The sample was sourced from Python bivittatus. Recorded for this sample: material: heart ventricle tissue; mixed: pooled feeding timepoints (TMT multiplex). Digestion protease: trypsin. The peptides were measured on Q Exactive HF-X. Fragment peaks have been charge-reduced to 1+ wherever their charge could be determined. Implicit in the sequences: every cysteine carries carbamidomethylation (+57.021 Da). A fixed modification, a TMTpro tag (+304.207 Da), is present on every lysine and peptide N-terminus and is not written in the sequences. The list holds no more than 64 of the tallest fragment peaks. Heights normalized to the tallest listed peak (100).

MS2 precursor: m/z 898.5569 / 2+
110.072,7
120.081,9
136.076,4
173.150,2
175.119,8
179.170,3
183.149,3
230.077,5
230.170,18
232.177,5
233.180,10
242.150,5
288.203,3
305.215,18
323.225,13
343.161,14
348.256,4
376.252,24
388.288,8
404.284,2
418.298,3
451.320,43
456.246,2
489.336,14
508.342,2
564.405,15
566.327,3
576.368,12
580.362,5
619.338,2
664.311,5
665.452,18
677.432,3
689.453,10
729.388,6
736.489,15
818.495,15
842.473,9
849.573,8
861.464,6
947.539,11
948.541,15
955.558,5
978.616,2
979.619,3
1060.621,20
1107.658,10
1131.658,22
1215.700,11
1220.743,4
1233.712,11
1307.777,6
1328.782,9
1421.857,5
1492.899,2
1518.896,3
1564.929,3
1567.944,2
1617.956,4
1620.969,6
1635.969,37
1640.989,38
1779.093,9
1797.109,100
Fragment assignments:
| m/z | ion |
|---|---|
| 451.320 | y1 +K |
| 564.405 | y2 +L |
| 665.452 | y3 +T |
| 736.489 | y4 +A |
| 849.573 | y5 +L |
| 978.616 | y6 +E |
| 1107.658 | y7 +E |
| 1220.743 | y8 +L |
| 1307.777 | y9 +S |
| 376.252 | b1 +A |
| 489.336 | b2 +L |
| 576.368 | b3 +S |
| 689.453 | b4 +L |
| 818.495 | b5 +E |
| 947.539 | b6 +E |
| 1060.621 | b7 +L |
| 1131.658 | b8 +A |
| 348.256 | a1 |
| 305.215 | whole tag |
Rank 1: ALSLEELATLK
Probability correct: 0.99
Formula: C69[13C]14H144N14[15N]4O24 | Calculated mass: 1795.0952 Da | Precursor error: +2.3 ppm | Bonds covered: 10 of 10 | Protein match: FAS-associated death domain protein (FADD, A0A9F2WBV9) | Species: Python bivittatus | Order taken from the database: none